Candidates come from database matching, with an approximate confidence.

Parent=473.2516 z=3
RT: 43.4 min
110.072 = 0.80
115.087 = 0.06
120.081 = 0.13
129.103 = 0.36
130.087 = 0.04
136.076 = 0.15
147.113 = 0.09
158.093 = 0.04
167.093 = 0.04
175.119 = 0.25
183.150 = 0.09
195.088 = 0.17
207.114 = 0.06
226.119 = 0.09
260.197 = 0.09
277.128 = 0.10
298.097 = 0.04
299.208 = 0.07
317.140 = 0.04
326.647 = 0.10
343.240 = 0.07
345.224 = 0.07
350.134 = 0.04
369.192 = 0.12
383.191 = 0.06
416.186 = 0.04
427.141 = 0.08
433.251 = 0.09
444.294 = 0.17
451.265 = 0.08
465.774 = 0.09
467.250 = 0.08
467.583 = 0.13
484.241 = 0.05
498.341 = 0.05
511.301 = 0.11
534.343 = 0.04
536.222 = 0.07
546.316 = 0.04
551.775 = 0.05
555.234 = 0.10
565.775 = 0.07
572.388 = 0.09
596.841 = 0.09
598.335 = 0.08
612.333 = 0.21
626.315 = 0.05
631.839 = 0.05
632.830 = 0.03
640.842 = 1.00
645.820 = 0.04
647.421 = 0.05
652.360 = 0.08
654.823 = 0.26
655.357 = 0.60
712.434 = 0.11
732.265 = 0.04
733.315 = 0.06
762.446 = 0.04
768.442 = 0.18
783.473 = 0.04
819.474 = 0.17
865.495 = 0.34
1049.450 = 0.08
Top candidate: HGSDRPLGFYIR 99%
Modified residues: none
Monoisotopic mass: 1416.7262 Da
Mass error: +4.7 ppm
Protein match: Partitioning defective 6 homolog alpha (PARD6A, Q9NPB6)
Position in protein: 163-174
Species: Homo sapiens
Neutral mass: 1416.733 Da
Residues the ladder does not order: S3-D4
Peak assignments: 110.072 imm. H, 120.081 imm. F, 136.076 imm. Y, 158.093 y1-NH3, 167.093 a2, 175.119 y1, 195.088 b2, 277.128 b5²⁺, 317.140 b6-NH3²⁺, 433.251 y7²⁺, 451.265 y3, 467.250 precursor-H2O³⁺, 467.583 precursor-H2O³⁺ iso1, 484.241 b9²⁺, 511.301 y8²⁺, 536.222 b5-NH3, 565.775 b10²⁺, 598.335 y4, 612.333 y10²⁺, 631.839 y11-H2O²⁺, 640.842 y11²⁺, 655.357 y5, 768.442 y6, 865.495 y7

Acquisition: Derived from Homo sapiens. Protein cleavage by trypsin. Which fragmentation method? HCD.